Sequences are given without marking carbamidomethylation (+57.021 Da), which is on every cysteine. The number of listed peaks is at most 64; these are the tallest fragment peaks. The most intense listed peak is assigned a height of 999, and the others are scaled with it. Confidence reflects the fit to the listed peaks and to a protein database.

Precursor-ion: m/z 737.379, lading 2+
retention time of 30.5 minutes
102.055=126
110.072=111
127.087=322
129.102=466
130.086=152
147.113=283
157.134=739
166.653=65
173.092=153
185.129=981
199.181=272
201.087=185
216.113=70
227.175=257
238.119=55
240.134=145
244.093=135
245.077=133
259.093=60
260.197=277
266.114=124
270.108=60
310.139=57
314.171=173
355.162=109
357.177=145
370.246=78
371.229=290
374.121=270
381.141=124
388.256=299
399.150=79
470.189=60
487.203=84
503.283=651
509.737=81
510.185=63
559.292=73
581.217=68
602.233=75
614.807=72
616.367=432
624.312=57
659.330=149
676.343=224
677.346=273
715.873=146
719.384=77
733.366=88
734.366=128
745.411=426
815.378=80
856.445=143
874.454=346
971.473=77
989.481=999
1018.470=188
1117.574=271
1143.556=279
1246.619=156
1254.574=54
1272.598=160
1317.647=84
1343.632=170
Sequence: [Carbamyl]-IAEKDEELDQLK, 50%; or [Carbamyl]-IAEKDEEIDQLK, 50%
These differ only by I and L, which have the same mass.
Neutral mass: 1472.743 Da
Fragment annotation, assuming the first:
102.055 → imm. E
129.102 → a1
130.086 → y1-NH3
147.113 → y1
173.092 → internal AE-CO
201.087 → internal AE
244.093 → internal DQ
245.077 → internal DE
259.093 → internal EE
260.197 → y2
357.177 → b3
370.246 → y3-H2O
371.229 → y3-NH3
374.121 → internal DEE
388.256 → y3
487.203 → internal DEEL
503.283 → y4
559.292 → y9 2+
614.807 → y10-H2O 2+
616.367 → y5
659.330 → y11 2+
745.411 → y6
856.445 → y7-H2O
874.454 → y7
971.473 → b8
989.481 → y8
1117.574 → y9
1246.619 → y10
1317.647 → y11

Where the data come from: Species of origin: Homo sapiens. Recorded for this sample: clinical group: histologically normal; time: adult; material: esophagus; extract: basic reversed-phase peptide fractionation; method: basic reversed-phase fractionation, LTQ Orbitrap Velos; fraction: 02. Proteins were digested with trypsin. Fragmentation: HCD.